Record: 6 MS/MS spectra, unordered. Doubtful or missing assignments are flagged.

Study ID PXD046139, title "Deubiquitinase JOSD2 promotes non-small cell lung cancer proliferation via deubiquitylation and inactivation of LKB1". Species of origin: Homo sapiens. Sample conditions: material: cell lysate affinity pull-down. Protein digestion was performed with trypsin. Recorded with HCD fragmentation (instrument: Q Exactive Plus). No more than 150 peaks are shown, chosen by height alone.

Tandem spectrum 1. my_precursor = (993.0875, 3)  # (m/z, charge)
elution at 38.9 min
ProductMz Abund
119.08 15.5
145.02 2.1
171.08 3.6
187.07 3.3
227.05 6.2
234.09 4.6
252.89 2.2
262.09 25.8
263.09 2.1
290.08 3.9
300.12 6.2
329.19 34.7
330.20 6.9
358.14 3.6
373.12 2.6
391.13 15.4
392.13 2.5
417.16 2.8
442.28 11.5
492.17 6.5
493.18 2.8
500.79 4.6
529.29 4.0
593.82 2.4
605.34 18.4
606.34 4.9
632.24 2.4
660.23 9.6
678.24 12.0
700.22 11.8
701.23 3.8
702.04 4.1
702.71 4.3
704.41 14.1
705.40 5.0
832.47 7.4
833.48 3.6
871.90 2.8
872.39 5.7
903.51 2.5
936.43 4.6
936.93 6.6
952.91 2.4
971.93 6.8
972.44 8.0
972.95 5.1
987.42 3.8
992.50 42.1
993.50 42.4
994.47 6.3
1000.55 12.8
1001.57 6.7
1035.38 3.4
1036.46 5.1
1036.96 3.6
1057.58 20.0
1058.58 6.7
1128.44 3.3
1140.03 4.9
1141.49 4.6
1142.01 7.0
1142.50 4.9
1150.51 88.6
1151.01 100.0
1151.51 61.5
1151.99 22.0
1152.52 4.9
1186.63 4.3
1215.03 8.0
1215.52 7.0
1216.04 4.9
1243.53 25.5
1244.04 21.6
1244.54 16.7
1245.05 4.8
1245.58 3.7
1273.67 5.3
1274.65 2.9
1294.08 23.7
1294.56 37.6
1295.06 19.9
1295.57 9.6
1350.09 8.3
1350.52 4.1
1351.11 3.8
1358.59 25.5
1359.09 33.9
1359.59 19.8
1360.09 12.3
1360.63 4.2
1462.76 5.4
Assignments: 187.07 is int GE | 234.09 is a2 | 262.09 is b2 | 263.09 is b2 13C | 290.08 is int C[Carbamidomethyl]E | 329.19 is y3 | 330.20 is y3 13C | 373.12 is b3-H2O | 391.13 is b3 | 392.13 is b3 13C | 417.16 is int ETGE | 442.28 is y4 | 492.17 is b4 | 493.18 is b4 13C | 500.79 is y9^2 | 529.29 is y10^2 | 593.82 is y11^2 | 605.34 is y5 | 660.23 is b6-H2O | 678.24 is b6 | 704.41 is y6 | 832.47 is y7 | 833.48 is y7 13C | 871.90 is y17^2 | 872.39 is y17^2 13C | 903.51 is y8 | 936.43 is y18^2 | 936.93 is y18^2 13C | 971.93 is y19^2 | 972.44 is y19^2 13C | 972.95 is y19^2 13C2 | 987.42 is precursor-NH3^3 | 1000.55 is y9 | 1035.38 is b9 | 1036.46 is y20^2 | 1036.96 is y20^2 13C | 1057.58 is y10 | 1058.58 is y10 13C | 1141.49 is y22-H2O^2 | 1142.01 is y22-NH3^2 | 1150.51 is y22^2 | 1151.01 is y22^2 13C | 1151.51 is y22^2 13C2 | 1186.63 is y11 | 1215.03 is y23^2 | 1243.53 is y24^2 | 1244.04 is y24^2 13C | 1244.54 is y24^2 13C2 | 1245.05 is y24^2 13C3 | 1273.67 is y12 | 1294.08 is y25^2 | 1350.09 is y26-NH3^2 | 1358.59 is y26^2 | 1359.09 is y26^2 13C | 1359.59 is y26^2 13C2 | 1360.09 is y26^2 13C3
Candidate sequences:
  TC[Carbamidomethyl]ETGEPMEAESGDTSSEGPAQVYLPGR with a sodium ion in place of a proton (+21.982 Da) (unlocalised)	0.90
Protein: Glutamate-rich WD repeat-containing protein 1 (GRWD1, Q9BQ67); Location: 10-37

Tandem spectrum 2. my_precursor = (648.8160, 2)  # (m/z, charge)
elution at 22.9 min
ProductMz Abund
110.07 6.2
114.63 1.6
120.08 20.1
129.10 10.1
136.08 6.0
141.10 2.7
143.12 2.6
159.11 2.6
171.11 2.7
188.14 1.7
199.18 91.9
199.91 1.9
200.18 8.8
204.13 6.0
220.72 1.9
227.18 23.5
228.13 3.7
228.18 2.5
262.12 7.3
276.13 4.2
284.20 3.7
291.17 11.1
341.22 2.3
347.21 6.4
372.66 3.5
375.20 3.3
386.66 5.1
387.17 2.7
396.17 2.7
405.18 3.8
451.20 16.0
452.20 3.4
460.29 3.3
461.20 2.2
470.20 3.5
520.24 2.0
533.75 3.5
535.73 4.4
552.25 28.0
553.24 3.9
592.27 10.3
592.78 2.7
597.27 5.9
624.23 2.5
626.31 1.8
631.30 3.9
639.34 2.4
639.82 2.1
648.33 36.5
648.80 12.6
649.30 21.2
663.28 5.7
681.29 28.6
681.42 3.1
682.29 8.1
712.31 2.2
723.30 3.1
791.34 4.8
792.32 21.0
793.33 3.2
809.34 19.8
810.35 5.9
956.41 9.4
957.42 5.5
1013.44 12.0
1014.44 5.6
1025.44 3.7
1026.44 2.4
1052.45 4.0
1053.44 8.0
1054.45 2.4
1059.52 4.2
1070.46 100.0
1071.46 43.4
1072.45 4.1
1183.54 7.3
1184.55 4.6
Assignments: none made
Candidate sequences: unassigned

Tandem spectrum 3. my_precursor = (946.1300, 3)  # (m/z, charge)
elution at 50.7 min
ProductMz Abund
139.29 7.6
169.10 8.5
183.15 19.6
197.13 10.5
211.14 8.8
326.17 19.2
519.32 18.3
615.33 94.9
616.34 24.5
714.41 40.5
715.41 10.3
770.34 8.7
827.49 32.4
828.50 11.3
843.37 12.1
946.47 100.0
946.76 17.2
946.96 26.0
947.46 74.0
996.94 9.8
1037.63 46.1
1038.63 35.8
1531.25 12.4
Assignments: none made
Candidate sequences: none found

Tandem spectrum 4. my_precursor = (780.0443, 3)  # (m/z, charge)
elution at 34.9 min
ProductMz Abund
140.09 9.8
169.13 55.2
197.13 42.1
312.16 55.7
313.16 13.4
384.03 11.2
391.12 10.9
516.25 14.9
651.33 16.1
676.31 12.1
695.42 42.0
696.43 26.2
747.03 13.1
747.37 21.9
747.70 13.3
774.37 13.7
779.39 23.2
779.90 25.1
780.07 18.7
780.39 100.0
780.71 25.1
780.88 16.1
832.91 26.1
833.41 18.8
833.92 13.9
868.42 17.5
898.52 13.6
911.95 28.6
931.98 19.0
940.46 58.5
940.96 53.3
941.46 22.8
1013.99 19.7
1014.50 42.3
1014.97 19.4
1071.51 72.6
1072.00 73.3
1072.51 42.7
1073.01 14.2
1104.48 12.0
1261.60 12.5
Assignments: 169.13 is a2 | 197.13 is b2 | 312.16 is b3 | 313.16 is b3 13C | 516.25 is b5 | 651.33 is y11^2 | 774.37 is precursor-NH3^3 | 832.91 is y14^2 | 833.41 is y14^2 13C | 868.42 is y15^2 | 898.52 is y8 | 911.95 is y16^2 | 940.46 is y17^2 | 940.96 is y17^2 13C | 941.46 is y17^2 13C2 | 1013.99 is y18^2 | 1014.50 is y18^2 13C | 1071.51 is y19^2
Candidate sequences:
  [Delta:H(2)C(2)]-VADFGSATFDHEHHTTIVATR	0.35

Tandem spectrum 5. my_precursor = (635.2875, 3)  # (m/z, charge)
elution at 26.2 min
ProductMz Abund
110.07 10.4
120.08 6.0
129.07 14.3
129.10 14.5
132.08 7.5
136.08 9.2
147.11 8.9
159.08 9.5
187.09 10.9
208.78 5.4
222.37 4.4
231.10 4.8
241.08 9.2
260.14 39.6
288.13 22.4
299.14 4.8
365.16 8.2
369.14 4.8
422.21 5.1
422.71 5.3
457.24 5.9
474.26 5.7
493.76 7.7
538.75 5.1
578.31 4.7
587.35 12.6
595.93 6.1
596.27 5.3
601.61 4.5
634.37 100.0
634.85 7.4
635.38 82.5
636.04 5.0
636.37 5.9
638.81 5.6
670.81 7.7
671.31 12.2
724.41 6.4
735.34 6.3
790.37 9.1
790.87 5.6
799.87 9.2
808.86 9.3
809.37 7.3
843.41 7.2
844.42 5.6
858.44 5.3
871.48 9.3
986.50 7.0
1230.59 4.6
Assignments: 110.07 is immonium H | 120.08 is immonium F | 129.10 is y1-H2O | 147.11 is y1 | 260.14 is a2 | 288.13 is b2 | 457.24 is y4-NH3 | 474.26 is y4 | 493.76 is y8^2 | 587.35 is y5 | 601.61 is y14^3 | 670.81 is y11-H2O^2 | 671.31 is y11-NH3^2 | 724.41 is y6 | 735.34 is y12-H2O^2 | 799.87 is y13-H2O^2 | 808.86 is y13^2 | 809.37 is y13^2 13C | 871.48 is y7 | 986.50 is y8 | 1230.59 is y10
Candidate sequences:
  TWEEQEDN[Deamidated]FHLQQAK	0.98
Monoisotopic mass: 1902.8384 Da; Intensity explained: 37%; Protein: Splicing factor Cactin (CACTIN, Q8WUQ7); Location: 279-293

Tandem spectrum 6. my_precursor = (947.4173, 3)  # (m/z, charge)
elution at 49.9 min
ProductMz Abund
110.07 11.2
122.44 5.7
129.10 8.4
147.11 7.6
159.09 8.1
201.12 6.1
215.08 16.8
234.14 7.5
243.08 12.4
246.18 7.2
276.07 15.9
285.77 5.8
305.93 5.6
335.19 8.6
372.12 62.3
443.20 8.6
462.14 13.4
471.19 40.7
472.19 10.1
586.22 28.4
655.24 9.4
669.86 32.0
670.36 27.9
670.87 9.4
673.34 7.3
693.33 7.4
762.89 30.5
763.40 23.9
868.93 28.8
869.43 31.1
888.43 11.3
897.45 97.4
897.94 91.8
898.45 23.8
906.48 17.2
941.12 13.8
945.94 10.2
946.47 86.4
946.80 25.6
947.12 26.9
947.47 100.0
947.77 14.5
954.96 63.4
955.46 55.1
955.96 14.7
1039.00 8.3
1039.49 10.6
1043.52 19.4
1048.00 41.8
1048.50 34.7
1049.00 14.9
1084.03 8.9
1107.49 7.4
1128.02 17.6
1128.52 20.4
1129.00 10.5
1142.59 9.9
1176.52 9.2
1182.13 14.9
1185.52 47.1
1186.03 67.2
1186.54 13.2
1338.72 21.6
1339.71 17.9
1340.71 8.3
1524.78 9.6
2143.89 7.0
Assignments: 110.07 is immonium H | 129.10 is y1-H2O | 147.11 is y1 | 159.09 is immonium W | 215.08 is a2 | 234.14 is y2 | 243.08 is b2 | 276.07 is int DC[Carbamidomethyl] | 335.19 is y3 | 372.12 is b3 | 443.20 is a4 | 462.14 is int DC[Carbamidomethyl]W | 471.19 is b4 | 472.19 is b4 13C | 586.22 is b5 | 669.86 is y12^2 | 670.36 is y12^2 13C | 670.87 is y12^2 13C2 | 762.89 is y14^2 | 763.40 is y14^2 13C | 868.93 is y16^2 | 869.43 is y16^2 13C | 888.43 is y17-H2O^2 | 897.45 is y17^2 | 897.94 is y17^2 13C | 898.45 is y17^2 13C2 | 906.48 is y8 | 954.96 is y18^2 | 955.46 is y18^2 13C | 955.96 is y18^2 13C2 | 1039.00 is y19-H2O^2 | 1039.49 is y19-H2O^2 13C | 1043.52 is y9 | 1048.00 is y19^2 | 1048.50 is y19^2 13C | 1049.00 is y19^2 13C2 | 1128.02 is y20^2 | 1128.52 is y20^2 13C | 1142.59 is y10 | 1176.52 is y21-H2O^2 | 1185.52 is y21^2 | 1186.03 is y21^2 13C | 1186.54 is y21^2 13C2 | 1338.72 is y12 | 1524.78 is y14
Candidate sequences:
  C[Pyro-carbamidomethyl]VEVDC[Carbamidomethyl]WDGPDGEPVVHHGYTLTSK	0.75